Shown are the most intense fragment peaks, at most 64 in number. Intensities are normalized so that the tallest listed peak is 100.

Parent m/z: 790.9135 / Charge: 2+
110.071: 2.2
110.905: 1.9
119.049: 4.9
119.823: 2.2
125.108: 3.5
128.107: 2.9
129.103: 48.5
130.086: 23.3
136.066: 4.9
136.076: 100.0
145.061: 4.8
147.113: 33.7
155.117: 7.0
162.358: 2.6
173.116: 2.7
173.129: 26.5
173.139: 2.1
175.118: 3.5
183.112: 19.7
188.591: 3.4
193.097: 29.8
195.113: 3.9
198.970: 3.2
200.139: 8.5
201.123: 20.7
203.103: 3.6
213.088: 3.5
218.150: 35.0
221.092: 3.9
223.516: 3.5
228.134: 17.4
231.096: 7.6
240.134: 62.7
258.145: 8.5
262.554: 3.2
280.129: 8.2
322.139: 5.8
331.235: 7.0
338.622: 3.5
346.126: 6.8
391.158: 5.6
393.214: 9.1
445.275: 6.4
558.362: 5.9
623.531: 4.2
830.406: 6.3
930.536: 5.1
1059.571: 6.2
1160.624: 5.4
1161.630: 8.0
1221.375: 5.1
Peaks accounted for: 147.11 -> y1 +K, 218.15 -> y2 +A, 331.24 -> y3 +I, 445.28 -> y4 +N, 558.36 -> y5 +L, 1059.57 -> y9, 1160.62 -> y10 +T, 201.12 -> b2 +LS, 258.15 -> b3 +G, 129.10 -> y1-H2O, 130.09 -> y1-NH3, 200.14 -> y2-H2O, 183.11 -> b2-H2O, 240.13 -> b3-H2O, 173.13 -> a2, 145.06 -> internal SG, 193.10 -> internal GY-CO, 203.10 -> internal TE-CO, 213.09 -> internal TE-H2O, 221.09 -> internal GY, 228.13 -> internal LN, 231.10 -> internal TE, 322.14 -> internal GYT, 346.13 -> internal TED, 136.08 -> imm(Y)
Likeliest peptide: LSGYTEDEKLNIAK - 99%
Modified residues: none
Elemental formula: C69H113N17O25
Calculated monoisotopic mass: 1579.8094 Da
Mass error: +2.0 ppm
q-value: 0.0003
Order not fixed by the main ion series: L1-S2, E6-K9

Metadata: Enzymatic digestion was performed using trypsin. Spectra were acquired by HCD fragmentation.